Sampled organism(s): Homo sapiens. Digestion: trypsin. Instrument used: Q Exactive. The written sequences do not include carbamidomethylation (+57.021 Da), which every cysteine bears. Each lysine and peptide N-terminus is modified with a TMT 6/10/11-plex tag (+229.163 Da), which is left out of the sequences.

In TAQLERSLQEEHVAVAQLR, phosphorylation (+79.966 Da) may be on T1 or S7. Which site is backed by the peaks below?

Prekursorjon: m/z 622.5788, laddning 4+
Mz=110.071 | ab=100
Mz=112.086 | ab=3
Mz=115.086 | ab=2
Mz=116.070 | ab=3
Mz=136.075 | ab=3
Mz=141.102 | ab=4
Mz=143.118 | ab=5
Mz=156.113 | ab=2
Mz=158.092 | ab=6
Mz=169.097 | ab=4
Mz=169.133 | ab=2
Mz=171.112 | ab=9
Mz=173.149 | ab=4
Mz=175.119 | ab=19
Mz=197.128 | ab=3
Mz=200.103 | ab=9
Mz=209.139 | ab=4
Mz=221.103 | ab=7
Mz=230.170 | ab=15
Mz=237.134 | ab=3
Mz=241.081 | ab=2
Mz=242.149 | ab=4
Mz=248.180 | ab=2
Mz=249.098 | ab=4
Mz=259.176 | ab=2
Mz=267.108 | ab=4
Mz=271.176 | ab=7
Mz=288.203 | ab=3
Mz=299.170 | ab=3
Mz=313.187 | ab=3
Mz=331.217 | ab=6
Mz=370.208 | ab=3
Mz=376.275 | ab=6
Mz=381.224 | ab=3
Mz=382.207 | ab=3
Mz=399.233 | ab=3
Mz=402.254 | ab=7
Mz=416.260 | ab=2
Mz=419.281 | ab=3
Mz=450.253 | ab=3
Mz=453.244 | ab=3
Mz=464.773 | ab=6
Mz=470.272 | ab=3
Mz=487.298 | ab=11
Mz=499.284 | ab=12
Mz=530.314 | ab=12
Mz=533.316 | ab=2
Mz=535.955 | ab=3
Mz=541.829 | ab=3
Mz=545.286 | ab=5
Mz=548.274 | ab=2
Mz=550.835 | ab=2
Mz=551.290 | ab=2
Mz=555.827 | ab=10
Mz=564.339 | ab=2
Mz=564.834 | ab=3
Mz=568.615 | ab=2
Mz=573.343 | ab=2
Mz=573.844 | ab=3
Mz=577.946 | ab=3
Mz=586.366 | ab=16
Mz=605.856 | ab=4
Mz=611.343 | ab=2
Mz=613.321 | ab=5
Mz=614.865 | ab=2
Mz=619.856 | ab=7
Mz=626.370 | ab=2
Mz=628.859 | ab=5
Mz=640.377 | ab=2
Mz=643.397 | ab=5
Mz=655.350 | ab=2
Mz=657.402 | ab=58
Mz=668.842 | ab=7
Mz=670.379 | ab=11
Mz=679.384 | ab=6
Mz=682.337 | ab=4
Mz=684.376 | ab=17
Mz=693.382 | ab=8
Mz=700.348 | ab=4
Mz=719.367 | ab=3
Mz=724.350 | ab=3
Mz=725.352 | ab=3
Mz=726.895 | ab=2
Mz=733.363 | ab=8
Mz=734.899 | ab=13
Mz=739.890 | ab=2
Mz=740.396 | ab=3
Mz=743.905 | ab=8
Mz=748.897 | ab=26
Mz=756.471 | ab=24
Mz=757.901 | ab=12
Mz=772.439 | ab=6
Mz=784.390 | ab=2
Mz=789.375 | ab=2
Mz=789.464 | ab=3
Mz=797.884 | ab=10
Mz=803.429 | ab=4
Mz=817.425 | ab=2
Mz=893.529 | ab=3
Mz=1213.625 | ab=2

Modification at S7 explains b1+ at 331.217, b2+ at 402.254 and b3+ at 530.314; modification at T1 does not. Position of the modification: S7. Written out: TAQLERS(+79.97)LQEEHVAVAQLR.

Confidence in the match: firm
Fragment annotation:
* 110.071 = immonium H
* 112.086 = immonium R-NH3
* 143.118 = int. VA-CO
* 158.092 = y1-NH3+
* 171.112 = int. VA
* 175.119 = y1+
* 200.103 = int. AQ
* 209.139 = int. HV-CO
* 230.170 = tag ion
* 237.134 = int. HV
* 242.149 = int. QL
* 249.098 = int. EH-H2O
* 267.108 = int. EH
* 271.176 = y2-NH3+
* 288.203 = y2+
* 299.170 = int. VAQ
* 313.187 = int. AQL
* 331.217 = b1+
* 370.208 = int. AVAQ
* 399.233 = y3-NH3+
* 402.254 = b2+
* 416.260 = y3+
* 464.773 = b6++
* 470.272 = y4-NH3+
* 487.298 = y4+
* 499.284 = b7-H3PO4++
* 530.314 = b3+
* 548.274 = b7++
* 555.827 = b8-H3PO4++
* 577.946 = b12+++
* 586.366 = y5+
* 619.856 = b9-H3PO4++
* 626.370 = b4-NH3+
* 640.377 = y6-NH3+
* 643.397 = b4+
* 657.402 = y6+
* 668.842 = b9++
* 684.376 = b10-H3PO4++
* 733.363 = b10++
* 748.897 = b11-H3PO4++
* 756.471 = y7+
* 772.439 = b5+
* 789.375 = b11-NH3++
* 797.884 = b11++
* 817.425 = b12-H3PO4++
* 893.529 = y8+